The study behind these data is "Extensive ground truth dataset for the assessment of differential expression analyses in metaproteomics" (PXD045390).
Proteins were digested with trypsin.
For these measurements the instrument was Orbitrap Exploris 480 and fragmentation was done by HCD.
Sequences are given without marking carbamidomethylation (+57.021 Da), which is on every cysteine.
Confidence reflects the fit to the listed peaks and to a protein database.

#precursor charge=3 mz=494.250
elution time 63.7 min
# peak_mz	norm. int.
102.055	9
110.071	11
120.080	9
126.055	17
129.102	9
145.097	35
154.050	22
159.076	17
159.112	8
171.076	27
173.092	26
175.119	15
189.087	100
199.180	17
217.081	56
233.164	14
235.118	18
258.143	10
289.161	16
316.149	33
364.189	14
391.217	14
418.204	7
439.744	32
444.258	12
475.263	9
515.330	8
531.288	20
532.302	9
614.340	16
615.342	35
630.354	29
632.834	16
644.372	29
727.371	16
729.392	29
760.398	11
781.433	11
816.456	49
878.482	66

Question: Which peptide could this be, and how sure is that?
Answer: SESDLAPHLIENR
Confidence in the match: 99%
Other contenders: none in contention

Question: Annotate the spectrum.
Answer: a2 189.087 | y7 878.482 | b2 217.081 | int. SDL 316.149 | y7++ 439.744 | y5 644.372 | y4 531.288 | int. PH 235.118 | y11++ 632.834 | y2 289.161 | y1 175.119 | y6++ 391.217 | imm(H) 110.071 | y6 781.433 | imm(E) 102.055 | y8++ 475.263 | y3 418.204

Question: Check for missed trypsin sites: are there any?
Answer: No, none.

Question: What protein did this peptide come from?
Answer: FAD binding oxidoreductase (RL0959, Q1MKP8, Rhizobium johnstonii), residues 24 to 36; it is shared, with other genes numbering 1.